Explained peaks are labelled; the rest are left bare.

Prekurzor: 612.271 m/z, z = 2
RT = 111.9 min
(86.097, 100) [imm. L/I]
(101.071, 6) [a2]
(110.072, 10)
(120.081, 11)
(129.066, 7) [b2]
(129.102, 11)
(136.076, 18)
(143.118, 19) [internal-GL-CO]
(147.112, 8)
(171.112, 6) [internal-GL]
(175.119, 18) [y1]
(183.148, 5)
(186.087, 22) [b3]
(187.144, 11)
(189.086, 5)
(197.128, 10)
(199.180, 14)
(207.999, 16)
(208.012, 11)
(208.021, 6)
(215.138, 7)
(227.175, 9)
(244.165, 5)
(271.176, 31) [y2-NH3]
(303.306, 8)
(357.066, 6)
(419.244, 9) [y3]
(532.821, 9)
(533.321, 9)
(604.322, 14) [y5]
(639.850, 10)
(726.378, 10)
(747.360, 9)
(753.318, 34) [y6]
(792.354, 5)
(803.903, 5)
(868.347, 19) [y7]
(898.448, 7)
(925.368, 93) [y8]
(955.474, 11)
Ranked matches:
1) AGGLGDC[Methylthio]GQMIR (prob. 99%)
Modified residues: methylthio (MMTS) blocking on C7
Molecular formula: C47H82N16O16S3
Theoretical neutral mass: 1222.5257 Da
Intensity explained: 60%
Bond coverage: 8 of 11
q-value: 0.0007
Source protein: Mitotic deacetylase associated SANT domain protein (Mideas, E9Q2I4)
Position in protein: 431-442
Measured neutral mass: 1222.527 Da

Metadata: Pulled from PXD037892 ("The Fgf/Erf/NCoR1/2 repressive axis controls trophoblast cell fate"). The sample was sourced from Mus musculus. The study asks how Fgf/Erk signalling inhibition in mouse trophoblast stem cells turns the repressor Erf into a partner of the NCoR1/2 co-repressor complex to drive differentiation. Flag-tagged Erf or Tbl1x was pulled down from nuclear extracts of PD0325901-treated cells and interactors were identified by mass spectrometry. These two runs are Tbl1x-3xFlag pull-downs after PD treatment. Experimental condition: strain: TSGFP trophoblast stem cell line; material: trophoblast stem cells; genotype: Tbl1x-3xFlag overexpression; treatment: PD0325901; dose: 3 µM; extract: anti-FLAG co-immunoprecipitation of nuclear extract, on-bead digest; method: Q Exactive HF. Digested with trypsin. Fragmented by HCD.